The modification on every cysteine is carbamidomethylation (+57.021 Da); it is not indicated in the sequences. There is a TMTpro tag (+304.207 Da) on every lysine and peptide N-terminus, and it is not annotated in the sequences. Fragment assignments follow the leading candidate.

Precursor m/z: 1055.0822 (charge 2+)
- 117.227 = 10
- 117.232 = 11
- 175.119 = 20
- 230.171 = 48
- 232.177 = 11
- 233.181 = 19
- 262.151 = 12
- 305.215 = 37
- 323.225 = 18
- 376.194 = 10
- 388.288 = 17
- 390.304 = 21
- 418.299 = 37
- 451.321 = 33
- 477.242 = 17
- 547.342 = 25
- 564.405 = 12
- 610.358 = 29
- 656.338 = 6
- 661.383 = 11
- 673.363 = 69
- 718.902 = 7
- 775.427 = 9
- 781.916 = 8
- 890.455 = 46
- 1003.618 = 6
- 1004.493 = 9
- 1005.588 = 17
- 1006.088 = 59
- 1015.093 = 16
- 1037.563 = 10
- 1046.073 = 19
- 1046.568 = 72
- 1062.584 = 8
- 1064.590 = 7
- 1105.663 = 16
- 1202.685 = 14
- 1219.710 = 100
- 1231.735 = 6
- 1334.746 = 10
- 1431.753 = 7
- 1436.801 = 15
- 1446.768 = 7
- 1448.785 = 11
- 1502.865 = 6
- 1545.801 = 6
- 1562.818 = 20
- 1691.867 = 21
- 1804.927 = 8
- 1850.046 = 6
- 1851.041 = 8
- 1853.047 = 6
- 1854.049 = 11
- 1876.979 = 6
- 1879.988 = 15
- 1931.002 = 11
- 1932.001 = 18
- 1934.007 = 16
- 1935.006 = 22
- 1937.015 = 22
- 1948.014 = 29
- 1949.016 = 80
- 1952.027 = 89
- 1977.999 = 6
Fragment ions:
175.119 → y1
262.151 → y2
305.215 → cleaved tag
376.194 → y3
390.304 → a1
418.299 → b1
477.242 → y4
547.342 → b2
610.358 → y8²⁺
656.338 → y6-NH3
661.383 → b3
673.363 → y6
718.902 → b7²⁺
775.427 → b4
781.916 → y11²⁺
890.455 → b5
1004.493 → b6
1046.073 → precursor-H2O²⁺
1046.568 → precursor-NH3²⁺
1105.663 → y7
1202.685 → y8-NH3
1219.710 → y8
1334.746 → y9
1431.753 → y10-NH3
1436.801 → b7
1448.785 → y10
1545.801 → y11-NH3
1562.818 → y11
1691.867 → y12
Candidate: LENNDNKPVTNSR
Confidence: 99%
Competing matches: none found
Error: +1.3 ppm
Matched intensity: 50%
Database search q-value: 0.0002

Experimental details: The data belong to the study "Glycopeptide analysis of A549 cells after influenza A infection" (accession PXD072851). Experimental condition: organism: Homo sapiens; influenza A virus; strain: A549; material: cells; fraction: F13. Enzyme: trypsin. Precursors were fragmented using HCD.